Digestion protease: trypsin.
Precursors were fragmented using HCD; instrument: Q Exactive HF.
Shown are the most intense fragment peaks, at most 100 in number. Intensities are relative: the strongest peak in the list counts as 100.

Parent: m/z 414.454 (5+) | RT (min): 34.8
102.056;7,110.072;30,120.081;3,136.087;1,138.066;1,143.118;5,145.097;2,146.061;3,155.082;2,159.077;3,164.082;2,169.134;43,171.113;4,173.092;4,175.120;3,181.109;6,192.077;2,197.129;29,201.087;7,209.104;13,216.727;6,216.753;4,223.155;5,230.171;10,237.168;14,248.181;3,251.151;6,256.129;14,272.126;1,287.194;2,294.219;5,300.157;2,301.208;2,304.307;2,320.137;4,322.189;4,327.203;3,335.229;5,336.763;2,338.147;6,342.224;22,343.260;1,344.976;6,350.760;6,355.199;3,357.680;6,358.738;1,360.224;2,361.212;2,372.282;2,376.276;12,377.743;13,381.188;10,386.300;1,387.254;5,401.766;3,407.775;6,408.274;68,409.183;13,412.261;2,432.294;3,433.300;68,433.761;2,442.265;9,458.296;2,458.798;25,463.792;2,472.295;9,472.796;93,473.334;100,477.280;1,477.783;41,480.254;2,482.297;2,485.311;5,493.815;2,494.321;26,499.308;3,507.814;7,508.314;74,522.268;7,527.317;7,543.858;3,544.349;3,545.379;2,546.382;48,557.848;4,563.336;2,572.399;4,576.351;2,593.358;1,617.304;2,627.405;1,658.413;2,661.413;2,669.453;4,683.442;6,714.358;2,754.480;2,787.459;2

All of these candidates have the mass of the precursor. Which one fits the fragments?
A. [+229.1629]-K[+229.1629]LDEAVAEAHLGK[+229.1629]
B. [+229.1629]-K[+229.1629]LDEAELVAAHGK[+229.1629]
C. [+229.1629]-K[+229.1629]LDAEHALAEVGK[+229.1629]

Option A. Matched b and y ions per candidate: 16 for A, 8 for B and 8 for C.

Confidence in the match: high
Fragment annotation: 102.06 -> E immonium | 110.07 -> H immonium | 143.12 -> internal-AV-CO | 171.11 -> internal-AV | 173.09 -> internal-EA-CO | 181.11 -> internal-AH-CO | 201.09 -> internal-EA | 209.10 -> internal-AH | 223.16 -> internal-HL-CO | 230.17 -> tag ion | 251.15 -> internal-HL | 272.13 -> internal-AEA | 294.22 -> b1++ | 300.16 -> internal-EAV | 320.14 -> internal-EAH-H2O | 322.19 -> internal-AHL | 338.15 -> internal-EAH | 342.22 -> y4++ | 350.76 -> b2++ | 376.28 -> y1 | 377.74 -> y5++ | 408.27 -> b3++ | 409.18 -> internal-AEAH | 433.30 -> y2 | 442.27 -> y6++ | 463.79 -> b4-H2O++ | 472.80 -> b4++ | 477.78 -> y7++ | 499.31 -> b5-H2O++ | 508.31 -> b5++ | 527.32 -> y8++ | 546.38 -> y3 | 557.85 -> b6++ | 683.44 -> y4 | 754.48 -> y5